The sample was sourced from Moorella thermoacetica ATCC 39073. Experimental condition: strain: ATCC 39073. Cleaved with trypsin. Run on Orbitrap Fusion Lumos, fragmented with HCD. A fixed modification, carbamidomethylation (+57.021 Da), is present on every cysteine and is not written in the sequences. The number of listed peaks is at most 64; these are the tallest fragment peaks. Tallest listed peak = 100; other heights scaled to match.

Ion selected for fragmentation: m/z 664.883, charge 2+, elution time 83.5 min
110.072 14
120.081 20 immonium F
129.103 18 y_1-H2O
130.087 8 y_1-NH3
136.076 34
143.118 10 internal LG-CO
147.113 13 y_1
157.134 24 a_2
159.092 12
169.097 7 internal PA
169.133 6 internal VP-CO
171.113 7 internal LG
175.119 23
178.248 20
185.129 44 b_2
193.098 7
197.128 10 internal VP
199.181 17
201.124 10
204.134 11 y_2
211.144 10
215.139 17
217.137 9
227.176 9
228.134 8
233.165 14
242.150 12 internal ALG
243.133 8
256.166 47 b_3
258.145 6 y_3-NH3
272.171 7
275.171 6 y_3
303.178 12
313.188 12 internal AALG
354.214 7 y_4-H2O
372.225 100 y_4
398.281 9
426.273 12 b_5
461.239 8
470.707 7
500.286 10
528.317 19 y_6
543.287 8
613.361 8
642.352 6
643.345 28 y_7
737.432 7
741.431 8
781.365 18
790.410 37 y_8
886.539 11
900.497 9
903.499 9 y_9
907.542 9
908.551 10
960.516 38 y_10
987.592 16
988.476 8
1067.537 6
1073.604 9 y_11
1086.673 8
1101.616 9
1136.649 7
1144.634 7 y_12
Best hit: IAALGLFDGVPAGK (99%)
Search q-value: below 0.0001; Observed mass: 1327.751 Da